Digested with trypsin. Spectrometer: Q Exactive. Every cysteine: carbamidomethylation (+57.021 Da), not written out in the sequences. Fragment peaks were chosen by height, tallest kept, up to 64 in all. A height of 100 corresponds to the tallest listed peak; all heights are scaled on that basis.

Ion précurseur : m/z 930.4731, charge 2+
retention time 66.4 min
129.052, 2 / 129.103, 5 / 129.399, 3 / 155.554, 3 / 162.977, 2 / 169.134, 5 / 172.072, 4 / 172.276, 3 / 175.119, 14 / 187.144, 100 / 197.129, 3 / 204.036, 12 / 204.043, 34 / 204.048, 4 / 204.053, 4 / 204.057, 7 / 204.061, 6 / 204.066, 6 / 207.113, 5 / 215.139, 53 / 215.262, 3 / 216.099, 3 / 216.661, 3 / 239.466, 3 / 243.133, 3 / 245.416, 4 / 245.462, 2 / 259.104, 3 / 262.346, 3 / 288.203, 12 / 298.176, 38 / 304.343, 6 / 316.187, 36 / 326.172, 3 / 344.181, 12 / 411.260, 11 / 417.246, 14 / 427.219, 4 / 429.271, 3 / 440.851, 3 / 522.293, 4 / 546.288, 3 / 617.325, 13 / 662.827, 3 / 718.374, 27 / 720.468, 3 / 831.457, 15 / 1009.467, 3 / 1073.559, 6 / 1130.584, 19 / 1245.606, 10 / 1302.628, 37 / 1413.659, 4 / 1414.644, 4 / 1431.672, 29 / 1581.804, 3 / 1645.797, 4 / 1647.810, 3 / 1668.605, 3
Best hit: TITIEGDGNQLTAEELR
Certainty: high
PTMs: none
Elemental formula: C77H130N22O31
Cleavages seen: 14 of 16
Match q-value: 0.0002
Observed mass: 1858.932 Da
Residues the ladder does not order: T1-I2, N9-Q10
Peak assignments:
187.144	a2+
215.139	b2+
298.176	b3-H2O+
1302.628	y12+
316.187	b3+
1431.672	y13+
718.374	y6+
1130.584	y10+
831.457	y7+
417.246	y3+
175.119	y1+
617.325	y5+
344.181	internal TIE
288.203	y2+
411.260	b4-H2O+
1245.606	y11+
1073.559	y9+
1413.659	y13-H2O+
172.072	internal GN
1645.797	y15+
1414.644	y13-NH3+
429.271	b4+
243.133	internal IE
326.172	internal TIE-H2O
546.288	y4+
197.129	b2-H2O+